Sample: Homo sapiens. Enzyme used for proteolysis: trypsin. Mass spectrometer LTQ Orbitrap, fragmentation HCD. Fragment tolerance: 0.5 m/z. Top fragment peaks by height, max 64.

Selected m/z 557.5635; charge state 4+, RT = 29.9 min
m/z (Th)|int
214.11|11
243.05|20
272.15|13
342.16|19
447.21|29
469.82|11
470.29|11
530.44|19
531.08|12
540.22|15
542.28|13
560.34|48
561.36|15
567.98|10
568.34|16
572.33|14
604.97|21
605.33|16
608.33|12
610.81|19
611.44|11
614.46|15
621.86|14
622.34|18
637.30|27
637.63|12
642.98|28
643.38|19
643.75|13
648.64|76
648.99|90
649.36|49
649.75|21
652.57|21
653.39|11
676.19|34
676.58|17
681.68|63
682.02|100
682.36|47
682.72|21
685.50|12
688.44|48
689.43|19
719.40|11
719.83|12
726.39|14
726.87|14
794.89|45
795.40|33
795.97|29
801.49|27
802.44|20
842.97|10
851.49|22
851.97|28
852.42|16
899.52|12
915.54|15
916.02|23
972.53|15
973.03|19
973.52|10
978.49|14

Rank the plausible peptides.
ALVNQLHERVEHIKLGGGEK (99%)

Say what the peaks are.
447.21 -> y5 | 542.28 -> y6-H2O | 560.34 -> y6 | 561.36 -> y6 M+1 | 622.34 -> b6-NH3 | 648.99 -> y17+++ | 682.02 -> y18+++ | 688.44 -> y7 | 689.43 -> y7 M+1 | 726.39 -> y13++ | 794.89 -> y14++ | 801.49 -> y8 | 851.49 -> y15++ | 915.54 -> y16++ | 972.53 -> y17++

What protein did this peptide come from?
Methylcrotonoyl-CoA carboxylase beta chain, mitochondrial (MCCC2, Q9HCC0), residues 51 to 70.

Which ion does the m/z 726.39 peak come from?
At m/z 726.39 the ion is y13++, which denotes the last 13 residues (ERVEHIKLGGGEK), charge 2+.

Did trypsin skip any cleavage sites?
Yes: after R9 and K14 (2 in all).

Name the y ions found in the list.
y5, y6, y7, y8, y13, y14, y15, y16, y17 and y18.